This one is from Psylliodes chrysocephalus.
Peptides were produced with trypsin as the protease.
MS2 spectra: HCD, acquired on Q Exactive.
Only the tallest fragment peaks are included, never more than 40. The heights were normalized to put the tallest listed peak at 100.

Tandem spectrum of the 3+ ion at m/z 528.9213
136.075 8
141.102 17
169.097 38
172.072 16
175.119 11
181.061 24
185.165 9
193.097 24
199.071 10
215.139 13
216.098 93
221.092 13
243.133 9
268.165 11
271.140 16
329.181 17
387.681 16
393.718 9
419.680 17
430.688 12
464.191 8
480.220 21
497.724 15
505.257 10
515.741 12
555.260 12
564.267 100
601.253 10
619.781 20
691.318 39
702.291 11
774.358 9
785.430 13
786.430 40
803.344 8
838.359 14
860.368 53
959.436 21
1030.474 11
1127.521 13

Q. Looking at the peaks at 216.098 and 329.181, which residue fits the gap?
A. Peak-to-peak difference 113.083; matches leucine or isoleucine (L/I), residue mass 113.084.

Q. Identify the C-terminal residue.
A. Arginine, R.

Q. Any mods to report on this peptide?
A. Modified: yes (carbamidomethylation on C12).

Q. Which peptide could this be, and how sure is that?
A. SQLEPAVGTTHC[+57.0215]ER (near certain, 99%)

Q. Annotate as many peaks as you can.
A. 141.10 (int PA-CO); 169.10 (int PA); 175.12 (y_1); 199.07 (b_2-NH3); 215.14 (int LE-CO); 216.10 (b_2); 243.13 (int LE); 268.17 (int PAV); 329.18 (b_3); 430.69 (y_7++); 464.19 (y_3); 480.22 (y_8++); 515.74 (y_9++); 555.26 (y_10-H2O++); 564.27 (y_10++); 601.25 (y_4); 619.78 (y_11-H2O++); 803.34 (y_6); 860.37 (y_7); 959.44 (y_8); 1030.47 (y_9); 1127.52 (y_10)

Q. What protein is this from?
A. Chitin-binding type-2 domain-containing protein (PSYICH_LOCUS14834, A0A9P0GFN5), residues 84 to 97.

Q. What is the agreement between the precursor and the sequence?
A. From the calculated m/z, 528.9193, an error of +3.7 ppm follows.

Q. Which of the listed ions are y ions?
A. y1, y3, y4, y6, y7, y8, y9 and y10.